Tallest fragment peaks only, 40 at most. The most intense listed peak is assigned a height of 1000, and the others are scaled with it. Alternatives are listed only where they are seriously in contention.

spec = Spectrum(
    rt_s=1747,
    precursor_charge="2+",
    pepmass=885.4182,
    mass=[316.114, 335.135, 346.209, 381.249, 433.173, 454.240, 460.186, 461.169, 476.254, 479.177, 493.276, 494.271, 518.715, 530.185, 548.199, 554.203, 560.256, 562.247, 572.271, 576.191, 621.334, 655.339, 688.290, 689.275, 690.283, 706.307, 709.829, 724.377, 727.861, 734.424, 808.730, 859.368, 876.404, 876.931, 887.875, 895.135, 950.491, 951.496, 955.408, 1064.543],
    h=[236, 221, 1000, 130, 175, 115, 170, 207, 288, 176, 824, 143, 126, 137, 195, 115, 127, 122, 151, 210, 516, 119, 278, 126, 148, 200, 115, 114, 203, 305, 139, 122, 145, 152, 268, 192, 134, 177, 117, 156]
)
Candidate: EEGYNLNSEIQFKQA
ID confidence: 0.99
Runners-up: none close
Modifications: none
Elemental formula: C77H116N20O28
Theoretical neutral mass: 1768.8268 Da
Precursor error: -2.8 ppm
Protein match: Late embryogenesis abundant protein At3g53040 (LOC101492177, A0A1S3E2A8)
Measured neutral mass: 1768.822 Da
Peptide ends: one end was not made by the enzyme
Order not shown by the fragments: E1-G3, N5-L6, S8-E9, K13-A15
Labelled peaks:
- y3, 346.209
- y4, 493.276
- y5, 621.334
- y6, 734.424
- y8, 950.491
- y9, 1064.543
- y12^2, 727.861
- b3, 316.114
- b4, 479.177
- b6, 706.307
- y4-NH3, 476.254
- b4-H2O, 461.169
- b5-NH3, 576.191
- b6-H2O, 688.290
- b6-NH3, 689.275
- p-H2O^2, 876.404
- GYN internal, 335.135

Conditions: Data were collected on timsTOF Pro.